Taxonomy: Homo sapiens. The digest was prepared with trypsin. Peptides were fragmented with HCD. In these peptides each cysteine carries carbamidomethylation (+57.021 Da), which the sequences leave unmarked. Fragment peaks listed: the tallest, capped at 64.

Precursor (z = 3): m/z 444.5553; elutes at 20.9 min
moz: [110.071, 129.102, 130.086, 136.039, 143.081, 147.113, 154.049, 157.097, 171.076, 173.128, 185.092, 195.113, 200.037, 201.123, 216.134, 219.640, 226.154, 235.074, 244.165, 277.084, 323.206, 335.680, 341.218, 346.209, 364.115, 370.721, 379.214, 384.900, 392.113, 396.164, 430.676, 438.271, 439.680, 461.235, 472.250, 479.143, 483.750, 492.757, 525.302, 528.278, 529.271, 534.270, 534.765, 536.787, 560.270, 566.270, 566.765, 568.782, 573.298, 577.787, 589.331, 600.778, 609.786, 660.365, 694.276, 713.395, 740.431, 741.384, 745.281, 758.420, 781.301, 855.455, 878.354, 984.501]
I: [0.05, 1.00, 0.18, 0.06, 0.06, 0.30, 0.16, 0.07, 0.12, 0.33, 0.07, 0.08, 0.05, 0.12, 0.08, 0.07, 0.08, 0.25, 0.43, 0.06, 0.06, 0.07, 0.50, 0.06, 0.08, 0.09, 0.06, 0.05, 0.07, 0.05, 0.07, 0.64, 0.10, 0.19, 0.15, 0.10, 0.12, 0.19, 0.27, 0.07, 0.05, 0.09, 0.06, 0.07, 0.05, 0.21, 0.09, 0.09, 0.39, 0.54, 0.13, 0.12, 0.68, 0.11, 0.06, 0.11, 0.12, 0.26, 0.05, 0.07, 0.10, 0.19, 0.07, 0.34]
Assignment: LSM[+15.9949]EDSKSPPPK [firm]
Mods: oxidation on M3
Theoretical neutral mass: 1330.6439 Da
Backbone bonds with an ion: 10 of 11
From protein: Regulation of nuclear pre-mRNA domain-containing protein 1B (RPRD1B, Q9NQG5)
Position in protein: 127-138
Protein's organism: Homo sapiens
Order not fixed by the main ion series: S6-K7
Peak identities: y1 147.113, y2 244.165, y3 341.218, y4 438.271, y4++ 219.640, y5 525.302, y7 740.431, y7++ 370.721, y8 855.455, y9 984.501, y9++ 492.757, y10++ 566.270, y11++ 609.786, b2 201.123, y1-H2O 129.102, y1-NH3 130.086, y2-H2O 226.154, y3-H2O 323.206, y9-H2O++ 483.750, y10-CH4SO++ 534.270, y11-CH4SO++ 577.787, y11-H2O++ 600.778, a2 173.128, int SP-CO 157.097, int SP 185.092, int PP 195.113, int SK 216.134, int SM[+15.9949] 235.074, int M[+15.9949]E 277.084, int SM[+15.9949]E 364.115, int M[+15.9949]ED 392.113, int SM[+15.9949]ED 479.143